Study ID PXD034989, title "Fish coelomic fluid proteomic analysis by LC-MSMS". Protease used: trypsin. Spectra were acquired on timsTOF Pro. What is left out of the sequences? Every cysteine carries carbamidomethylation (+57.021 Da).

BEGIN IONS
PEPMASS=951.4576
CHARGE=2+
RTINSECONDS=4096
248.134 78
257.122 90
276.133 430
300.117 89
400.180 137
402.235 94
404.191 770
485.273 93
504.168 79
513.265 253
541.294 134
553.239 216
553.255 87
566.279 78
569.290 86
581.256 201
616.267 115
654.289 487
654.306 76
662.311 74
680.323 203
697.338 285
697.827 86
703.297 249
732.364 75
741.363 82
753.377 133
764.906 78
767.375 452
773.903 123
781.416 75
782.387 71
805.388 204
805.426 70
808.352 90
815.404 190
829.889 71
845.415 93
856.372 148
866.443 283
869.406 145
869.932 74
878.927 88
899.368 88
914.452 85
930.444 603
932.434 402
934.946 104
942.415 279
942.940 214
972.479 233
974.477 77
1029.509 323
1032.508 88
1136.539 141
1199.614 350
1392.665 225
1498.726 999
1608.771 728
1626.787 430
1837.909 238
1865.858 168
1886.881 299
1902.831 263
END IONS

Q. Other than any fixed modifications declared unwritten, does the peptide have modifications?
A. Yes, this peptide carries oxidation on M14.

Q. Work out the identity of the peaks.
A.
- int. QQ, 257.122
- b_2, 276.133
- int. PDS, 300.117
- b_3, 404.191
- y_4, 553.255
- int. PDSGLV, 569.290
- b_5, 616.267
- y_5, 654.289
- b_6, 703.297
- y_13-17(2+), 741.363
- y_6, 767.375
- y_14-17(2+), 805.388
- b_8-17, 856.372
- y_7-64, 866.443
- y_15-17(2+), 869.406
- y_7, 930.444
- p-17(2+), 942.940
- b_9, 972.479
- y_8, 1029.509
- y_10, 1199.614
- y_13, 1498.726
- y_14-18, 1608.771
- y_14, 1626.787

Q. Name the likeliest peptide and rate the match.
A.
* FQQPDSGLVYITCM(ox)VK, probability 99%

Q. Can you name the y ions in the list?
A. y4, y5, y6, y7, y8, y10, y13 and y14.

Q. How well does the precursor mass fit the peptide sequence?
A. Against the calculated m/z of 951.4604, the error is -3.0 ppm.